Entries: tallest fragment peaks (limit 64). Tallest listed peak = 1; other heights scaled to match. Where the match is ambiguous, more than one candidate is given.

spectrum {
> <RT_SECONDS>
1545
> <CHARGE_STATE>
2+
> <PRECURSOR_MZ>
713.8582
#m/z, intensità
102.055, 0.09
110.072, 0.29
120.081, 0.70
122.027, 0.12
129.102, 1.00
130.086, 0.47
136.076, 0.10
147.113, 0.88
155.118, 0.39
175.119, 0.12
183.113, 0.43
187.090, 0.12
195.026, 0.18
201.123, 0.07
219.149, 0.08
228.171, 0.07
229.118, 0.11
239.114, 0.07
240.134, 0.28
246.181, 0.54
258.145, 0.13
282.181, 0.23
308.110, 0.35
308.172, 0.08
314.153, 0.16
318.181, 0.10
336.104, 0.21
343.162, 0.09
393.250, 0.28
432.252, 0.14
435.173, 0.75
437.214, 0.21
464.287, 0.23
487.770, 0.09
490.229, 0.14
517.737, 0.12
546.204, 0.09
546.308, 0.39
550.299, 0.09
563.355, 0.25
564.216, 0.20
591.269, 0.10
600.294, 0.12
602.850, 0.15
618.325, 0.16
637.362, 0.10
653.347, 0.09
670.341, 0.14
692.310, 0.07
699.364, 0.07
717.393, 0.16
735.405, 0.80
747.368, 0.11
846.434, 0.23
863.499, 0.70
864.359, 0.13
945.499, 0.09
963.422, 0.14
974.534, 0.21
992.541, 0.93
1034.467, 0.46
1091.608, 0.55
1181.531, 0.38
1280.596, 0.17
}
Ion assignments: 147.113 y1; 246.181 y2; 393.250 y3; 464.287 y4; 563.355 y5; 735.405 y7; 863.499 y8; 432.252 y8++; 992.541 y9; 1091.608 y10; 546.308 y10++; 602.850 y11++; 336.104 b2; 435.173 b3; 564.216 b4; 692.310 b5; 864.359 b7; 963.422 b8; 1034.467 b9; 517.737 b9++; 1181.531 b10; 591.269 b10++; 1280.596 b11; 129.102 y1-H2O; 130.086 y1-NH3; 228.171 y2-H2O; 717.393 y7-H2O; 974.534 y9-H2O; 487.770 y9-H2O++; 546.204 b4-H2O; 195.026 a1; 308.110 a2; 201.123 int VE-CO; 229.118 int VE; 240.134 int EK-H2O; 258.145 int EK; 318.181 int VAF; 343.162 int GDVA; 102.055 imm. E; 120.081 imm. F
Top hit: C[Cysteinyl]LVEKGDVAFVK (0.90)
Formula: C62H103N15O19S2
Calculated mass: 1425.6996 Da
Precursor mass error: +1.6 ppm
Intensity explained: 77%
Bond coverage: 10 of 11
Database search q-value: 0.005
Stretches of unproven order: G6-D7

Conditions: Organisms in this study: Homo sapiens and Mycobacterium tuberculosis H37Rv. Experimental condition: material: exhaled breath condensate; extract: total protein, trypsin digest. Peptides were generated by digestion with trypsin. Analysis was carried out on Q Exactive HF-X.